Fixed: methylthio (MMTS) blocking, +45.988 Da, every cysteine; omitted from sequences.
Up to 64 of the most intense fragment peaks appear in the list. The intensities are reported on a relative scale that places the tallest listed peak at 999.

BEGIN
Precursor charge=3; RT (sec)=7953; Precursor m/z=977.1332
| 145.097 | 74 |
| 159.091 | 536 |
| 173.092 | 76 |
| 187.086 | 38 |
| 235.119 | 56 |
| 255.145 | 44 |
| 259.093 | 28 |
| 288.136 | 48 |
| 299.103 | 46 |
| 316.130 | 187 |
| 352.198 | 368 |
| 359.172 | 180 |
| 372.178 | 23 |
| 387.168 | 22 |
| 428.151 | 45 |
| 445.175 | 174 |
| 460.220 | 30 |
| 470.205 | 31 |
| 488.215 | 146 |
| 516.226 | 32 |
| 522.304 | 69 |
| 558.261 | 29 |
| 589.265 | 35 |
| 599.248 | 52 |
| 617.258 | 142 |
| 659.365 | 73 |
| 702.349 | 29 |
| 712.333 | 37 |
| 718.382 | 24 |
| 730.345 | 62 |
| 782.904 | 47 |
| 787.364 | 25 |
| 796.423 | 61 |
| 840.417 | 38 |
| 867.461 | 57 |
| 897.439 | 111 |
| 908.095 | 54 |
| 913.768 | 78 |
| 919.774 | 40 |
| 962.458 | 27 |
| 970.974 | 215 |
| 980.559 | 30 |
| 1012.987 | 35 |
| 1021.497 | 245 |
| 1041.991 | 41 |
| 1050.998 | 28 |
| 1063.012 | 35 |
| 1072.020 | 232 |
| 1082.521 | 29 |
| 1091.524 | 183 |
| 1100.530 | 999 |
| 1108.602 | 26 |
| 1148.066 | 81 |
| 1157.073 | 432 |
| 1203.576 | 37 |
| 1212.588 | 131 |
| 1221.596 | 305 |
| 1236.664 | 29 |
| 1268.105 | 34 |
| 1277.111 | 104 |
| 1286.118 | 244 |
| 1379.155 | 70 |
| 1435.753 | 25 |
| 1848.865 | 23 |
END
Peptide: TAWEQ[Deamidated]LGTTFNDEAQQQLAHHGLPHV (firm, 99%)
Formula: C129H189N37O42; Precursor error: -0.4 ppm; Explained intensity: 93%; Bond coverage: 20 of 25; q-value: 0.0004; Source protein: GLOBIN domain-containing protein (HPBE_LOCUS8958, A0A183FNA3); Protein positions: 151-176; Taxon: Heligmosomoides polygyrus; Observed mass: 2928.378 Da; Order taken from the database: T1-A2, A14-Q15, Q17-L18, G22-L23, H25-V26
Explained peaks: 255.145 [y2+], 352.198 [y3+], 522.304 [y5+], 659.365 [y6+], 796.423 [y7+], 867.461 [y8+], 1108.602 [y10+], 1236.664 [y11+], 1435.753 [y13+], 718.382 [y13++], 782.904 [y14++], 840.417 [y15++], 897.439 [y16++], 970.974 [y17++], 1021.497 [y18++], 1072.020 [y19++], 1100.530 [y20++], 1157.073 [y21++], 1221.596 [y22++], 1286.118 [y23++], 1379.155 [y24++], 919.774 [y24+++], 173.092 [b2+], 359.172 [b3+], 488.215 [b4+], 617.258 [b5+], 730.345 [b6+], 787.364 [b7+], 962.458 [y17-NH3++], 1012.987 [y18-NH3++], 1063.012 [y19-H2O++], 1091.524 [y20-H2O++], 1148.066 [y21-H2O++], 1212.588 [y22-H2O++], 1277.111 [y23-H2O++], 470.205 [b4-H2O+], 599.248 [b5-H2O+], 712.333 [b6-H2O+], 145.097 [a2+], 460.220 [a4+], 589.265 [a5+], 702.349 [a6+], 235.119 [int. PH], 259.093 [int. EQ[Deamidated]], 288.136 [int. WE-CO], 316.130 [int. WE], 372.178 [int. EQ[Deamidated]L], 387.168 [int. AWE], 445.175 [int. WEQ[Deamidated]], 558.261 [int. WEQ[Deamidated]L], 159.091 [imm. W]

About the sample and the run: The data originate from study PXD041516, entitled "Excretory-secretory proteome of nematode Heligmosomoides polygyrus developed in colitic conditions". The sample is from Heligmosomoides polygyrus bakeri. Sample conditions: material: excretory-secretory products; time: L4 stage (6 days post infection). Protein digestion was performed with trypsin. The mass spectrometer was LTQ Orbitrap Elite.